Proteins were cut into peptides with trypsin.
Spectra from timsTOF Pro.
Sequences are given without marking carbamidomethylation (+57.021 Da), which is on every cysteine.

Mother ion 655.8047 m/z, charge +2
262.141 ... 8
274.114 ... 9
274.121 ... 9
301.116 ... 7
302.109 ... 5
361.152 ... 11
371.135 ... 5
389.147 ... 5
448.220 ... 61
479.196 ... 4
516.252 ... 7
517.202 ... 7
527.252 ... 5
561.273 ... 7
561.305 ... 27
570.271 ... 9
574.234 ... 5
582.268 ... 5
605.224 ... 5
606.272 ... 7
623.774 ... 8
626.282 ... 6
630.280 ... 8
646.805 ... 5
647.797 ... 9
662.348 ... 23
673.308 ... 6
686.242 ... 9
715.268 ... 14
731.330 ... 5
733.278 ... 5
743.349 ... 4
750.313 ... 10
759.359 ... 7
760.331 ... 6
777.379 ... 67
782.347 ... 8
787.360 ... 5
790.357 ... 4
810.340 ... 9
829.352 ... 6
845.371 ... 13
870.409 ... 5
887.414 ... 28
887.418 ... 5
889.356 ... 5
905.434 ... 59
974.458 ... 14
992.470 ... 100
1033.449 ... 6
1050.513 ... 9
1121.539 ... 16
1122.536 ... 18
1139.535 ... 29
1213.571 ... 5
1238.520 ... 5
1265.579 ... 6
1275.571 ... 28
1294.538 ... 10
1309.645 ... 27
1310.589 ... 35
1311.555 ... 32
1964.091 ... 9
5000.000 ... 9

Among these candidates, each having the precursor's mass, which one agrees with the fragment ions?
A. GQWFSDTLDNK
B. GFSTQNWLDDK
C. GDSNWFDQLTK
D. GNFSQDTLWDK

Candidate D.

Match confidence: 99%
Interpreted peaks: 262.14 [y2+] | 302.11 [b3-NH3+] | 389.15 [b4-NH3+] | 448.22 [y3+] | 517.20 [b5-NH3+] | 561.27 [y9-H2O++] | 561.31 [y4+] | 570.27 [y9++] | 646.81 [parent-H2O++] | 662.35 [y5+] | 733.28 [b7-NH3+] | 750.31 [b7+] | 759.36 [y6-H2O+] | 777.38 [y6+] | 845.37 [b8-H2O+] | 887.42 [y7-H2O+] | 905.43 [y7+] | 974.46 [y8-H2O+] | 992.47 [y8+] | 1121.54 [y9-H2O+] | 1122.54 [y9-H2O+ isotope] | 1139.54 [y9+]